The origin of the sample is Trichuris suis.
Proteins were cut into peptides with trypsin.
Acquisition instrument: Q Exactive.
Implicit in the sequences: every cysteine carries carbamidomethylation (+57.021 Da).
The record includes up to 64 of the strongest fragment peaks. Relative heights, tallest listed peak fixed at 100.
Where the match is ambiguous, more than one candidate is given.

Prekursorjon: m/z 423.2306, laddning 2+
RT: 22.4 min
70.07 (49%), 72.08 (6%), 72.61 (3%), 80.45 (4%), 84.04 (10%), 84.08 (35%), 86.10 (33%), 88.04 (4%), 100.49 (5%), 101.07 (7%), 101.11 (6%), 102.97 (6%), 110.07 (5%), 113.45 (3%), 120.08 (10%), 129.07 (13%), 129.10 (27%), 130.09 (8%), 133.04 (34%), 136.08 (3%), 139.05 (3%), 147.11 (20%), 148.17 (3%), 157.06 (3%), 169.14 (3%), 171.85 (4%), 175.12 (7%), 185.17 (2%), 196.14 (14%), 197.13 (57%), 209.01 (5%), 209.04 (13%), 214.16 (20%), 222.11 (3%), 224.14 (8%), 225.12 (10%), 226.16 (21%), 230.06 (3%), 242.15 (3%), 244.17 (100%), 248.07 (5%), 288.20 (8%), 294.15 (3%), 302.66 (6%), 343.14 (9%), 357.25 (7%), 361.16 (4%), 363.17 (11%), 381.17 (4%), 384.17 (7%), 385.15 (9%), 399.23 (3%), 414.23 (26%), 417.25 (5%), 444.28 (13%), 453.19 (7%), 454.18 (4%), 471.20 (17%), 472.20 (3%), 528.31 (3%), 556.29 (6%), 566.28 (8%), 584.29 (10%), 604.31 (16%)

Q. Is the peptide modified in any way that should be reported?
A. None.

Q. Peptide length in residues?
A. Residues: 7.

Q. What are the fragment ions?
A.
147.11  y1 +K
244.17  y2 +P
357.25  y3 +L
444.28  y4 +S
604.31  y5 +C
302.66  y5^2
242.15  b2 +QI
129.10  y1-18
130.09  y1-17
226.16  y2-18
294.15  y5-17^2
224.14  b2-18
225.12  b2-17
384.17  b3-18
385.15  b3-17
471.20  b4-18
584.29  b5-18
101.07  a1
214.16  a2
414.23  p-18^2
230.06  internal CS-18
248.07  internal CS
343.14  internal ICS-18
361.16  internal ICS
70.07  Imm-P
84.04  Imm-Q-17
84.08  Imm-K-17
86.10  Imm-L/I
101.11  Imm-K
133.04  Imm-C(cam)

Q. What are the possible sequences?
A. QICSLPK - 99%